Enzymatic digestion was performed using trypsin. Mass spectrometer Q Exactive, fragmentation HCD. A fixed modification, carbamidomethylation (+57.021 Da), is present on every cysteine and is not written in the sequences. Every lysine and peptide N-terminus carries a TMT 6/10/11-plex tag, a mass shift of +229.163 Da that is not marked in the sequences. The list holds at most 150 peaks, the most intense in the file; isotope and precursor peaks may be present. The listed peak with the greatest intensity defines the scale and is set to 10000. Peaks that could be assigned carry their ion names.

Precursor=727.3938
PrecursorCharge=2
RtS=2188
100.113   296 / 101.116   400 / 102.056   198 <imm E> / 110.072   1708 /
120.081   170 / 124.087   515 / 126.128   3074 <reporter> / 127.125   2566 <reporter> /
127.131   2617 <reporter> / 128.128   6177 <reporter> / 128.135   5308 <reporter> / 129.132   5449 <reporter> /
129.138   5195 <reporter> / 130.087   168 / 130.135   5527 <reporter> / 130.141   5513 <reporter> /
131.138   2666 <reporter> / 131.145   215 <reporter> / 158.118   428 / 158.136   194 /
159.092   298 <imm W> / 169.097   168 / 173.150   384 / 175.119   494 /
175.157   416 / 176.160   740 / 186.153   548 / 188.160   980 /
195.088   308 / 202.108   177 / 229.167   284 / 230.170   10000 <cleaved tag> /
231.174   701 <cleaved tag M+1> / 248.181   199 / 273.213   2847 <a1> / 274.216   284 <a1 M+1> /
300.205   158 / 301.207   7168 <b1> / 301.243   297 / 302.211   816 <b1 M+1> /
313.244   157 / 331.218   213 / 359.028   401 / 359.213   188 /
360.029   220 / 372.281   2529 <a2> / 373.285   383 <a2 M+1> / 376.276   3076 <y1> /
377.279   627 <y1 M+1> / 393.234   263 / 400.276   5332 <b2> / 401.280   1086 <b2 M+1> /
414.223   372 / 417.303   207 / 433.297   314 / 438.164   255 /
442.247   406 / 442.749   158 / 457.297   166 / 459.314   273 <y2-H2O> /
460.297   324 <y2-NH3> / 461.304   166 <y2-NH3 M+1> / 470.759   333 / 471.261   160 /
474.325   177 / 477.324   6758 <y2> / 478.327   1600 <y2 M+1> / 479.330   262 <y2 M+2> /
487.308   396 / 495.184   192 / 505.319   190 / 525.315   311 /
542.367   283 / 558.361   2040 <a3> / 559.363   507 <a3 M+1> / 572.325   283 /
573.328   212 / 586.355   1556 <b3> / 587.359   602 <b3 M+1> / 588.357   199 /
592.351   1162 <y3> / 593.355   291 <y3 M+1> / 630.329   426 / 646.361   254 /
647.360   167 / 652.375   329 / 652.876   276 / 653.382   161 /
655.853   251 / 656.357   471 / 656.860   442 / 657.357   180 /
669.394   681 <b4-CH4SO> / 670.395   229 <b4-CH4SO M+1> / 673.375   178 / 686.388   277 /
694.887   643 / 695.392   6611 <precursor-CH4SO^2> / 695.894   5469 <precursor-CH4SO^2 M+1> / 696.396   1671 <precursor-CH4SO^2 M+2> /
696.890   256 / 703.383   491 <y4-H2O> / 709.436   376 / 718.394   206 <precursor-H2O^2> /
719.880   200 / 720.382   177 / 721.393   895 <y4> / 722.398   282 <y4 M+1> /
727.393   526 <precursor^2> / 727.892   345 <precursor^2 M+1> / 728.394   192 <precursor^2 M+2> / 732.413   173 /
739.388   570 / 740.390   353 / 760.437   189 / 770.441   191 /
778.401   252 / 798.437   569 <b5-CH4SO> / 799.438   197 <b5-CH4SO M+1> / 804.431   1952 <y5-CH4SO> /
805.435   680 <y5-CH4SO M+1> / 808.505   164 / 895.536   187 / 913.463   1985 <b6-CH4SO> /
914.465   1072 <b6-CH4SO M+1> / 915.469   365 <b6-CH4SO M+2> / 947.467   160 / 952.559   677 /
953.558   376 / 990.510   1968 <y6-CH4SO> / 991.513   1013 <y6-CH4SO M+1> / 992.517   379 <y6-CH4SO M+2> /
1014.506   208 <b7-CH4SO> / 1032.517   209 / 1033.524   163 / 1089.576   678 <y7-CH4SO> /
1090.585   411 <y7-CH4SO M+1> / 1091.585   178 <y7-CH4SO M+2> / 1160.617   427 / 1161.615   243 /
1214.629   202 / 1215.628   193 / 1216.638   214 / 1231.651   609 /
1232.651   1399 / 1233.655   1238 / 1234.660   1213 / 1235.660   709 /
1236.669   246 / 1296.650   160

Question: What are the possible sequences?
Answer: AVWM(ox)EDTK, almost certain

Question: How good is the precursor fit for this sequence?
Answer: The deviation from the calculated m/z of 727.3917 is +2.9 ppm.

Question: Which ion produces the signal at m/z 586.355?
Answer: Peak at m/z 586.355, assigned b3: the first 3 residues (AVW), charge 1+.

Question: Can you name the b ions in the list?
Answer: b1, b2 and b3.